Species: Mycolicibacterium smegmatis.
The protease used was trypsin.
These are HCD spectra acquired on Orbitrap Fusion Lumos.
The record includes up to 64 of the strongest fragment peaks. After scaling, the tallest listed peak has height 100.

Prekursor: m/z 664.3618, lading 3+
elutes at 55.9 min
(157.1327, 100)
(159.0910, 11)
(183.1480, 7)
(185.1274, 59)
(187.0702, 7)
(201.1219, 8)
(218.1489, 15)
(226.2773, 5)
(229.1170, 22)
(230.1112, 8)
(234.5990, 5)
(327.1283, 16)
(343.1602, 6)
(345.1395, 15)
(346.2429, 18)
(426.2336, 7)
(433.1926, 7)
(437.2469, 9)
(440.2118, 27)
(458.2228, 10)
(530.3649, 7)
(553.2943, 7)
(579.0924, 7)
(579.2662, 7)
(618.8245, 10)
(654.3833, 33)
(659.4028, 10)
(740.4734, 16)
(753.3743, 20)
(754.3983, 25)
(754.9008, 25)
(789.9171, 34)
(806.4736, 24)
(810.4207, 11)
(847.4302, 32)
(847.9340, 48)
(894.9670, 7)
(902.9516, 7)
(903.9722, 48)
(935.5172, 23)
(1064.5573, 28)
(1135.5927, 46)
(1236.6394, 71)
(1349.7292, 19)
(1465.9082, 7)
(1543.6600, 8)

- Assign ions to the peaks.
  218.1489 -> y(2) +AK | 346.2429 -> y(3) +K | 530.3649 -> y(5) +AL | 659.4028 -> y(6) +E | 806.4736 -> y(7) +F | 935.5172 -> y(8) +E | 1064.5573 -> y(9) +E | 1135.5927 -> y(10) +A | 1236.6394 -> y(11) +T | 618.8245 -> y(11) 2+ | 1349.7292 -> y(12) +I | 754.3983 -> y(14) 2+ +GT | 789.9171 -> y(15) 2+ +A | 847.4302 -> y(16) 2+ +D | 903.9722 -> y(17) 2+ +L | 185.1274 -> b(2) +AL | 201.1219 -> y(2)-NH3 | 894.9670 -> y(17)-H2O 2+ | 157.1327 -> a(2) | 187.0702 -> internal DA | 229.1170 -> internal LD | 230.1112 -> internal AGT | 345.1395 -> internal DAGT | 754.9008 -> y(14) 2+ M+1 | 847.9340 -> y(16) 2+ M+1

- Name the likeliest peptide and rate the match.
  ALLDAGTITAEEFEALKAK
Confidence in the match: confident, 99%

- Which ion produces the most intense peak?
  Peak at m/z 157.1327, assigned a(2): the first 2 residues (AL), charge 1+, minus CO.